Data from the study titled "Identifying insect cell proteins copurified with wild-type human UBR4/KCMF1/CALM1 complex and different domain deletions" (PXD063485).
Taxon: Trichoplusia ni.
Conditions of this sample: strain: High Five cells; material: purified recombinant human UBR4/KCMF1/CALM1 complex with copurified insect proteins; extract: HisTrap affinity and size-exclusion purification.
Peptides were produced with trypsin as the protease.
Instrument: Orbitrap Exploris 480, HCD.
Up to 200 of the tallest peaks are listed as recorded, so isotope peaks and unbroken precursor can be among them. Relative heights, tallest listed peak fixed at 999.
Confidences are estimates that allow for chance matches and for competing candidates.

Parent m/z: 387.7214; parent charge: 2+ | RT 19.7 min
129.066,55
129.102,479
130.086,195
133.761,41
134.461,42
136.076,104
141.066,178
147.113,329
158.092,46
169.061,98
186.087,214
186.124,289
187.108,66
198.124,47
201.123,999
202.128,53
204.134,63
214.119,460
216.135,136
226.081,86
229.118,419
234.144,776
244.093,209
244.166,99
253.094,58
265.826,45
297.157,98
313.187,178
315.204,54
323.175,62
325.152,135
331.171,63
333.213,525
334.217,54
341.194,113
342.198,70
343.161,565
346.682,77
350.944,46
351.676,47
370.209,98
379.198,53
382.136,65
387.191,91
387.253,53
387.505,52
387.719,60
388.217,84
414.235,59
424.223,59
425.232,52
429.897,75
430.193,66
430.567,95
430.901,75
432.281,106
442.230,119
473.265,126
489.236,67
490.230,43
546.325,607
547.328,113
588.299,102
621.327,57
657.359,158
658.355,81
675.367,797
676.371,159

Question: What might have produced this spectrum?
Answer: VENVVSK
Assignment confidence: high, 99%
Next best: none in contention

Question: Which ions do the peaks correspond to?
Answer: y1+ (147.113), y2+ (234.144), y3+ (333.213), y4+ (432.281), y5+ (546.325), y6+ (675.367), b2+ (229.118), b3+ (343.161), b4+ (442.230), y1-H2O+ (129.102), y1-NH3+ (130.086), y2-H2O+ (216.135), y3-H2O+ (315.204), y6-H2O+ (657.359), b3-H2O+ (325.152), b4-H2O+ (424.223), a2+ (201.123), a4+ (414.235), parent++ (387.719), int. NV-CO (186.124), int. VS (187.108), int. NV (214.119), int. EN-H2O (226.081), int. EN (244.093), int. NVV (313.187), a2+ M+1 (202.128), y3+ M+1 (334.217), y5+ M+1 (547.328), y6+ M+1 (676.371)

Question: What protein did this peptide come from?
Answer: Trafficking protein particle complex subunit 8 (LOC113496471, A0A7E5VT83), residues 28 to 34.

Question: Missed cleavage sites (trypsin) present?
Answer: None were missed.

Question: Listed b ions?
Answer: b2, b3 and b4.